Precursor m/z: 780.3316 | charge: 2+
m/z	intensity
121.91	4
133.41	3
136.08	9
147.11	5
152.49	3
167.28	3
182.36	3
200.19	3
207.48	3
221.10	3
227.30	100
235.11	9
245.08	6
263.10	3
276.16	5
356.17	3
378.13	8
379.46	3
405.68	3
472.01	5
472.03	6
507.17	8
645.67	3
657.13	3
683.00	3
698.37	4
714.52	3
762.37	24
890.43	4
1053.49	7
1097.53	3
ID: DFDEYQPEM[Oxidation]LEK, likely, 80% or DFDEYQP[Oxidation]EMLEK, long shot, 20%
Too few site-determining ions to place the modification firmly.
Observed mass: 1558.649 Da
Peaks accounted for (top candidate): y1 +K (147.11), y2 +E (276.16), y6 (762.37), y7 +Q (890.43), y8 +Y (1053.49), b2 +DF (263.10), b3 +D (378.13), b4 +E (507.17), y6-CH4SO (698.37), a2 (235.11), Y immonium (136.08)

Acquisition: Sample organism: Homo sapiens. Carotid endarterectomy specimens from symptomatic and asymptomatic patients were dissected into the maximally diseased plaque zone and adjacent marginal zones. Extracellular vesicles were isolated from each region and profiled by label-free proteomics alongside a subset of intact tissues. The aim is to see how the plaque vesicle proteome differs by symptom status and tissue region. Tissue was pulverised and extracted in RIPA buffer. EVs were isolated by collagenase digestion, size exclusion chromatography and density gradient ultracentrifugation. Digestion used the PreOmics iST kit (Lys-C/trypsin). Label-free LC-MS/MS was run on an Orbitrap Exploris 480. The proteins underwent trypsin digestion. How were the spectra acquired? On Orbitrap Exploris 480, using HCD.